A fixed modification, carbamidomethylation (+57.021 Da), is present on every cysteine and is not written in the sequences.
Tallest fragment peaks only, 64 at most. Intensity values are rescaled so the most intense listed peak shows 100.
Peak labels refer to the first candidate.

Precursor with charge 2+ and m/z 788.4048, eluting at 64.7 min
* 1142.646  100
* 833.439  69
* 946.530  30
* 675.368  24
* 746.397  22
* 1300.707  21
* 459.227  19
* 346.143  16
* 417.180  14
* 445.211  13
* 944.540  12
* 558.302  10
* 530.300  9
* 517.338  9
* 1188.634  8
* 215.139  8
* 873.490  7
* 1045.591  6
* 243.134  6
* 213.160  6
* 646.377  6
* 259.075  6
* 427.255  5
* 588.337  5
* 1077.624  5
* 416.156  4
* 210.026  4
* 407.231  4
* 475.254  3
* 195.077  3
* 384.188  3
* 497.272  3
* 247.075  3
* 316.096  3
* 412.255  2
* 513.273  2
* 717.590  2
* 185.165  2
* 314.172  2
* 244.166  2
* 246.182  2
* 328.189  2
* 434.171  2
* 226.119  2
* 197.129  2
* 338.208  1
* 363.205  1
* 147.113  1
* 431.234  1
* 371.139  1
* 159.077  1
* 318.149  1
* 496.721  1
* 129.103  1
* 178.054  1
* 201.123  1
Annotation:
| m/z | ion |
|---|---|
| 1142.646 | y11 |
| 1300.707 | y13 |
| 944.540 | y9 |
| 517.338 | y5 |
| 1045.591 | y10 |
| 646.377 | y6 |
| 259.075 | b2-NH3 |
| 416.156 | b4-H2O |
| 384.188 | int PTAN |
| 497.272 | int PTANI |
| 316.096 | b3-NH3 |
| 246.182 | y2 |
| 434.171 | b4 |
| 147.113 | y1 |
| 129.103 | y1-H2O |
Sequences that fit:
* QM(ox)GTPTANIETGLVK | 99%
Calculated mass: 1574.7974 Da | Mass error: -1.5 ppm | Matched intensity: 35% | Bond coverage: 8 of 14 | Protein match: riboflavin kinase (CHLRE_01g025250v5, A0A2K3E6B3) | Species: Chlamydomonas reinhardtii | Order not fixed by the main ion series: Q1-M2, G3-T4, A7-I9, T11-L13

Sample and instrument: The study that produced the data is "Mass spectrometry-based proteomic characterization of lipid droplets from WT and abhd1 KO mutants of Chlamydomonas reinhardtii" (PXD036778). In terms of species, the sample is from Chlamydomonas reinhardtii. Sample details: material: isolated lipid droplets; treatment: nitrogen starvation; genotype: abhd1-2 knockout. Protease for the digest: trypsin. Mass spectrometer: Q Exactive HF.